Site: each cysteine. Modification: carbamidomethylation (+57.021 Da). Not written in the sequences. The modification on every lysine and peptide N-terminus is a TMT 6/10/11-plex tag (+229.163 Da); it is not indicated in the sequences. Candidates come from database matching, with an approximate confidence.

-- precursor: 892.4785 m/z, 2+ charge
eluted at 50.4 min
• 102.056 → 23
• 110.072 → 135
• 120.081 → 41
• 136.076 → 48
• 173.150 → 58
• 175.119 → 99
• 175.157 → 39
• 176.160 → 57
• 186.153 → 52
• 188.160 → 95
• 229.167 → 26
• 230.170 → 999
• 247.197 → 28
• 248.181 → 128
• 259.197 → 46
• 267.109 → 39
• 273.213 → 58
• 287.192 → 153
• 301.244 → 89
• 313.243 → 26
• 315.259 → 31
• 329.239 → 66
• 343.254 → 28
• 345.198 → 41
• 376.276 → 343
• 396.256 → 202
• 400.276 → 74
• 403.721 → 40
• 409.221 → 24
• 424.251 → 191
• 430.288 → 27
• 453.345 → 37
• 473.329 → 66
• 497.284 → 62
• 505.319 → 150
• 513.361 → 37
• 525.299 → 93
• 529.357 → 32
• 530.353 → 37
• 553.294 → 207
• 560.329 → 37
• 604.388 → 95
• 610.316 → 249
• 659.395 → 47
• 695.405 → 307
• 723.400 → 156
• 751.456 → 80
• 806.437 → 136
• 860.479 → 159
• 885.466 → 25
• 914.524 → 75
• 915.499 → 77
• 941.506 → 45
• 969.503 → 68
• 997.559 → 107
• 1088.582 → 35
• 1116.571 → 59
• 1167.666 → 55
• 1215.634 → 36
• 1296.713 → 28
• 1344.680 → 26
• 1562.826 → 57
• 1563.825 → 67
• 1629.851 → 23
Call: GHEGIM[Oxidation]YFVEK, very strong
PTMs: oxidation on M6
Calculated mass: 1782.9380 Da
Precursor mass error: +2.5 ppm
Share of listed intensity explained: 70%
Backbone bonds with an ion: 10 of 10
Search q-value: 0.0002
Organism: Mus musculus
Labelled peaks: [(102.06, "immonium E"), (110.07, "immonium H"), (120.08, "immonium F"), (136.08, "immonium Y"), (230.17, "tag ion"), (259.20, "a1"), (287.19, "b1"), (376.28, "y1"), (396.26, "a2"), (424.25, "b2"), (505.32, "y2"), (525.30, "a3"), (553.29, "b3"), (604.39, "y3"), (610.32, "b4"), (695.41, "a5"), (723.40, "b5"), (751.46, "y4"), (806.44, "b6-CH4SO"), (860.48, "p-CH4SO^2"), (914.52, "y5"), (969.50, "b7-CH4SO"), (997.56, "y6-CH4SO"), (1116.57, "b8-CH4SO"), (1167.67, "y8-CH4SO"), (1215.63, "b9-CH4SO"), (1296.71, "y9-CH4SO"), (1344.68, "b10-CH4SO")]

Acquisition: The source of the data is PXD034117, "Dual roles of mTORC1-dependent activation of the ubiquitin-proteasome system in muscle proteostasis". The sample was sourced from Mus musculus. Conditions of this sample: material: skeletal muscle. Peptides were produced with trypsin as the protease. Spectra from Q Exactive HF.